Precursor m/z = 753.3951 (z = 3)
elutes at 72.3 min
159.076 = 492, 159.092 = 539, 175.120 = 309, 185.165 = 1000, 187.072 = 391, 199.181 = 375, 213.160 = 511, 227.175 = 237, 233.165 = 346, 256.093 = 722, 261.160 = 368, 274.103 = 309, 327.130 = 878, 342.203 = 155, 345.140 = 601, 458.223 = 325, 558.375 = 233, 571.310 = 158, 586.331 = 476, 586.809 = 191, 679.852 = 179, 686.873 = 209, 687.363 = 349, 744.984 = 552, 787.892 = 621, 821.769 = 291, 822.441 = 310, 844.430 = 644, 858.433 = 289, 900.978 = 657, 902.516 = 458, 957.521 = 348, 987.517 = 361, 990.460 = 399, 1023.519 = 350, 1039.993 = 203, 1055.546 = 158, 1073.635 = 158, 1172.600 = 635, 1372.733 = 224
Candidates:
* DASAILLSESVGQAQDDIRAAK (highly likely, 90%)
Molecular formula: C94H160N28O36
Monoisotopic mass: 2257.1550 Da
Precursor mass error: +3.7 ppm
Cleavages seen: 9 of 21
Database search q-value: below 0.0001
Protein: Protein SLX4IP (Slx4ip, Q9D7Y9)
Protein positions: 206-227
Organism: Mus musculus
Measured neutral mass: 2257.163 Da
Residues the ladder does not order: D1-A2, S8-E9, S10-V11, G12-D17, I18-K22
Peak assignments: y5 (558.38) | y11 (1172.60) | y11++ (586.81) | y13++ +SV (679.85) | y15++ +SE (787.89) | y16++ +L (844.43) | y17++ +L (900.98) | y18++ +I (957.52) | b2 +DA (187.07) | b3 +S (274.10) | b4 +A (345.14) | b5 +I (458.22) | b6 +L (571.31) | b3-H2O (256.09) | b4-H2O (327.13) | a2 (159.08) | int IL-CO (199.18) | int IL (227.18)

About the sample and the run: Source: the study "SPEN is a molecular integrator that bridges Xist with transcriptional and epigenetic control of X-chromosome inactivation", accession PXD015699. Species sampled: Mus musculus. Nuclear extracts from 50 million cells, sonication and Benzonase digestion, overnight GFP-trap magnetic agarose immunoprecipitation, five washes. The sample: material: nuclear extract; extract: GFP-trap immunoprecipitate. The digest was prepared with trypsin. Peptides were fragmented with HCD and the spectra were recorded on Q Exactive HF-X.